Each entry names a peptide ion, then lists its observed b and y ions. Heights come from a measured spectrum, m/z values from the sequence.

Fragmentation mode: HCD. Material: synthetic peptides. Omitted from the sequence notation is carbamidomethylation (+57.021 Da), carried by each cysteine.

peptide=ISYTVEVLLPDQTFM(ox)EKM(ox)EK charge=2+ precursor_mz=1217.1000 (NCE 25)
423.191 ... 400 "y3+"
465.234 ... 300 "b4+"
551.286 ... 300 "y4+"
564.303 ... 300 "b5+"
680.328 ... 300 "y5+"
693.345 ... 800 "b6+"
764.855 ... 200 "y12++"
792.414 ... 2400 "b7+"
827.364 ... 200 "y6+"
870.931 ... 200 "y14++"
905.498 ... 3899 "b8+"
935.452 ... 300 "y15++"
974.432 ... 100 "y7+"
984.986 ... 200 "y16++"
1018.582 ... 2400 "b9+"
1035.510 ... 300 "y17++"
1075.480 ... 300 "y8+"
1117.042 ... 300 "y18++"
1160.558 ... 200 "y19++"
1203.538 ... 700 "y9+"
1318.565 ... 200 "y10+"
1415.618 ... 10000 "y11+"
1528.702 ... 2300 "y12+"
1641.786 ... 1400 "y13+"
1740.855 ... 300 "y14+"
1869.897 ... 500 "y15+"

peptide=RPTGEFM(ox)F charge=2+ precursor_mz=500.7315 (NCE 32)
166.086 ... 2500 "y1+"
254.161 ... 700 "b2+"
313.122 ... 1000 "y2+"
344.674 ... 500 "b6++"
355.209 ... 300 "b3+"
412.230 ... 200 "b4+"
418.192 ... 500 "b7++"
541.273 ... 5898 "b5+"
688.341 ... 10000 "b6+"
835.377 ... 2300 "b7+"

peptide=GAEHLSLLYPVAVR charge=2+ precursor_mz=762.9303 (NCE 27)
175.119 ... 1200 "y1+"
274.187 ... 300 "y2+"
345.224 ... 400 "y3+"
395.167 ... 3899 "b4+"
508.251 ... 6401 "b5+"
541.346 ... 3401 "y5+"
595.283 ... 2100 "b6+"
634.380 ... 3000 "y11++"
698.901 ... 500 "y12++"
704.409 ... 4600 "y6+"
708.367 ... 2200 "b7+"
817.493 ... 4199 "y7+"
821.452 ... 3201 "b8+"
930.577 ... 2600 "y8+"
984.515 ... 1899 "b9+"
1017.609 ... 10000 "y9+"
1130.693 ... 4800 "y10+"

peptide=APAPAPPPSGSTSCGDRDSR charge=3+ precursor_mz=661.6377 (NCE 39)
169.097 ... 10000 "b2+"
175.119 ... 1000 "y1+"
240.134 ... 3201 "b3+"
262.151 ... 9800 "y2+"
267.143 ... 300 "y4++"
337.187 ... 1600 "b4+"
377.178 ... 1100 "y3+"
408.224 ... 700 "b5+"
533.279 ... 1600 "y4+"
570.739 ... 200 "y10++"
599.249 ... 1100 "y11++"
642.765 ... 2700 "y12++"
691.292 ... 9600 "y13++"
739.818 ... 9102 "y14++"
788.344 ... 7598 "y15++"
823.863 ... 1400 "y16++"
872.389 ... 1500 "y17++"
907.908 ... 900 "y18++"
1381.576 ... 500 "y13+"
1478.629 ... 200 "y14+"

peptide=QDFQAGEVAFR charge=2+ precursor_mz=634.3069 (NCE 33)
175.119 ... 2300 "y1+"
244.093 ... 2800 "b2+"
322.187 ... 1100 "y2+"
375.201 ... 100 "y7++"
391.161 ... 3101 "b3+"
393.224 ... 2100 "y3+"
492.293 ... 2800 "y4+"
519.220 ... 300 "b4+"
621.336 ... 900 "y5+"
678.357 ... 8901 "y6+"
749.394 ... 10000 "y7+"
877.453 ... 3501 "y8+"
1024.521 ... 3601 "y9+"
1139.548 ... 1100 "y10+"

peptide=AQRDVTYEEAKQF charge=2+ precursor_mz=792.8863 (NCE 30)
200.103 ... 300 "b2+"
294.145 ... 2200 "y2+"
356.204 ... 400 "b3+"
422.240 ... 1600 "y3+"
471.231 ... 600 "b4+"
482.230 ... 1100 "b8++"
493.277 ... 900 "y4+"
546.751 ... 900 "b9++"
570.299 ... 1300 "b5+"
622.320 ... 500 "y5+"
646.318 ... 400 "b11++"
671.347 ... 1600 "b6+"
693.338 ... 600 "y11++"
710.347 ... 10000 "b12++"
834.410 ... 2100 "b7+"
914.425 ... 400 "y7+"
963.453 ... 3000 "b8+"
1092.496 ... 6001 "b9+"
1163.533 ... 8301 "b10+"
1291.628 ... 7002 "b11+"

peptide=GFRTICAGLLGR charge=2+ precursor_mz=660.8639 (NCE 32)
175.119 ... 5898 "y1+"
205.097 ... 2100 "b2+"
232.140 ... 2200 "y2+"
345.224 ... 1500 "y3+"
361.198 ... 4299 "b3+"
373.703 ... 200 "y7++"
432.213 ... 1000 "b8++"
458.309 ... 600 "y4+"
462.246 ... 900 "b4+"
488.755 ... 900 "b9++"
515.330 ... 3101 "y5+"
558.819 ... 1600 "y10++"
573.808 ... 200 "b11++"
575.330 ... 700 "b5+"
586.367 ... 3601 "y6+"
632.353 ... 800 "y11++"
735.361 ... 700 "b6+"
746.398 ... 9502 "y7+"
806.398 ... 800 "b7+"
859.482 ... 5400 "y8+"
863.419 ... 4600 "b8+"
960.530 ... 10000 "y9+"
976.503 ... 6099 "b9+"
1089.587 ... 2500 "b10+"
1146.609 ... 3401 "b11+"

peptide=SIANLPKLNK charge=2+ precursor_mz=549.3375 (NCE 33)
147.113 ... 1300 "y1+"
201.123 ... 6001 "b2+"
261.156 ... 1200 "y2+"
272.160 ... 1500 "b3+"
356.739 ... 200 "y6++"
374.240 ... 1300 "y3+"
386.203 ... 1400 "b4+"
413.761 ... 400 "y7++"
449.279 ... 2300 "y8++"
499.287 ... 800 "b5+"
502.335 ... 500 "y4+"
505.821 ... 500 "y9++"
599.388 ... 10000 "y5+"
712.472 ... 2000 "y6+"
826.515 ... 2800 "y7+"
897.552 ... 7998 "y8+"
951.562 ... 300 "b9+"

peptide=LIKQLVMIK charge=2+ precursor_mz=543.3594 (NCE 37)
147.113 ... 7998 "y1+"
227.175 ... 1801 "b2+"
260.197 ... 4399 "y2+"
348.244 ... 200 "b6++"
355.270 ... 400 "b3+"
391.237 ... 4900 "y3+"
413.765 ... 100 "b7++"
430.275 ... 5098 "y7++"
483.329 ... 1899 "b4+"
486.817 ... 1200 "y8++"
490.306 ... 3501 "y4+"
596.413 ... 1100 "b5+"
603.390 ... 4900 "y5+"
695.481 ... 1600 "b6+"
731.448 ... 6499 "y6+"
826.522 ... 1200 "b7+"
859.543 ... 10000 "y7+"
972.627 ... 800 "y8+"